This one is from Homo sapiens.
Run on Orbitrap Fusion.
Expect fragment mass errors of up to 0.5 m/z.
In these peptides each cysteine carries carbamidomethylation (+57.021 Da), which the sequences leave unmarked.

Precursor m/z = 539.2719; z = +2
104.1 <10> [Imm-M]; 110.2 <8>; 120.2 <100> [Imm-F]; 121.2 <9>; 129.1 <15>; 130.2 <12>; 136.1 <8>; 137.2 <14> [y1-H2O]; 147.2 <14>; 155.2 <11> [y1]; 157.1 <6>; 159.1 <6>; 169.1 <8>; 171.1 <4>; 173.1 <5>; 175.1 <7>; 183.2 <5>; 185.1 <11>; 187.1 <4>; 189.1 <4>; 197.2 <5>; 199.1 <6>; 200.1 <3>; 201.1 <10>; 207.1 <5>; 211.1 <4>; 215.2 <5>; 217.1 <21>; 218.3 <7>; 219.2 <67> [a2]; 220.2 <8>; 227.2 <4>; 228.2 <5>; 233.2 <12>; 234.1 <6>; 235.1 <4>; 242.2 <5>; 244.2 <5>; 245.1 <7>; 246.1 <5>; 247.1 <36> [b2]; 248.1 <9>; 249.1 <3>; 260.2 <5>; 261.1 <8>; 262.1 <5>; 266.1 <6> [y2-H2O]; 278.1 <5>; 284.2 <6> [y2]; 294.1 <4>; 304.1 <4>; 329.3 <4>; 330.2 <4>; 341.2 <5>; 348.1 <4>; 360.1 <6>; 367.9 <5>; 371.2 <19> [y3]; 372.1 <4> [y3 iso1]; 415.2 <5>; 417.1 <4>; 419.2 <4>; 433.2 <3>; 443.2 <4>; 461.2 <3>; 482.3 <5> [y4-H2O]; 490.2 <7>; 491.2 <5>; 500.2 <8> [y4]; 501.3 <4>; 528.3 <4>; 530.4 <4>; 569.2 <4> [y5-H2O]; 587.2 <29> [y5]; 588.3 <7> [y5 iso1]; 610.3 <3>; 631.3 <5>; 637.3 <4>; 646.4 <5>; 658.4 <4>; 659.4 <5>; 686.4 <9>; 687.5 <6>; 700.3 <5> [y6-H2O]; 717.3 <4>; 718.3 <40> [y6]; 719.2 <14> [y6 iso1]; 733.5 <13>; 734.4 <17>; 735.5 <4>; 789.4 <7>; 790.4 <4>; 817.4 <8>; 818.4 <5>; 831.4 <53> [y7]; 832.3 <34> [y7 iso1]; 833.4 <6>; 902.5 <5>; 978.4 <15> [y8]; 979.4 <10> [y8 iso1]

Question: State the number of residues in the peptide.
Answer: It has 9 residues.

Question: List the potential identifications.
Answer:
  VFLMSESEK(+8.01) 99%

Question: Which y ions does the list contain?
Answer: y1, y2, y3, y4, y5, y6, y7 and y8.

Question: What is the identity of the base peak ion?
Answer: The peak at m/z 120.2 comes from Imm-F, that is, the immonium ion of phenylalanine.

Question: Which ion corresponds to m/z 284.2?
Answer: The ion y2 gives the peak at m/z 284.2; it corresponds to the last 2 residues (EK), charge 1+.

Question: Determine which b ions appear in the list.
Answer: b2.